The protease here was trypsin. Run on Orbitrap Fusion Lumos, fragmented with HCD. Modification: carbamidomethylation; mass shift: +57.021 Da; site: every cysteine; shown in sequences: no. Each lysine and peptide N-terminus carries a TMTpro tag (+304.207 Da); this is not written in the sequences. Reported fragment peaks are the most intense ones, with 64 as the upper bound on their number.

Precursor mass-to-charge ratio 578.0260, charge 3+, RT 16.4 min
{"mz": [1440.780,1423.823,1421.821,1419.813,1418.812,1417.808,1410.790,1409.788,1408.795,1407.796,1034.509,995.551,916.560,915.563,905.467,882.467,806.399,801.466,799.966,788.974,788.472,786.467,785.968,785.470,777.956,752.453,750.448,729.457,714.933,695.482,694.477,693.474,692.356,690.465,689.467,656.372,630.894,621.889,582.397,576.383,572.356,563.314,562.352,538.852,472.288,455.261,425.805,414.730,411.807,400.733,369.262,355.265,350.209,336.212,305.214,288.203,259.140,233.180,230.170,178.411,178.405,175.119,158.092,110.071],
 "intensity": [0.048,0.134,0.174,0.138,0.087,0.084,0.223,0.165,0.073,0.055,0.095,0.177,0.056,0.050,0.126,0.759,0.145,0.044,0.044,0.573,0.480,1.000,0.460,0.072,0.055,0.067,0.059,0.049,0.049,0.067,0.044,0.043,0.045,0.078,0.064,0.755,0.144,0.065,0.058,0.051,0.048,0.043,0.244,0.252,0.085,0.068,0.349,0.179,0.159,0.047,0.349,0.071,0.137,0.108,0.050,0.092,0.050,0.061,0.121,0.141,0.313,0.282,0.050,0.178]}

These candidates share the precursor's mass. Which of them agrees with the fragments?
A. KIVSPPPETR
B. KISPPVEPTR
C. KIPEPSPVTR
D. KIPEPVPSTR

(C)
How many b and y ions does each candidate match? 5 for A, 5 for B, 9 for C and 7 for D.

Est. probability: 0.99
Annotation: y1-NH3 (158.092), y1 (175.119), y2-NH3 (259.140), tag ion (305.214), b1++ (369.262), b2++ (425.805), y4-NH3 (455.261), y4 (472.288), b4++ (538.852), precursor-NH3+++ (572.356), b6-H2O++ (621.889), b6++ (630.894), y6 (656.372), y8 (882.467), y9 (995.551)
Likely also present: SLGHEVNELTSSR [z=3] - b3 (562.352), y5 (563.314), y6 (692.356), y7 (806.399), y8 (905.467), y9 (1034.509)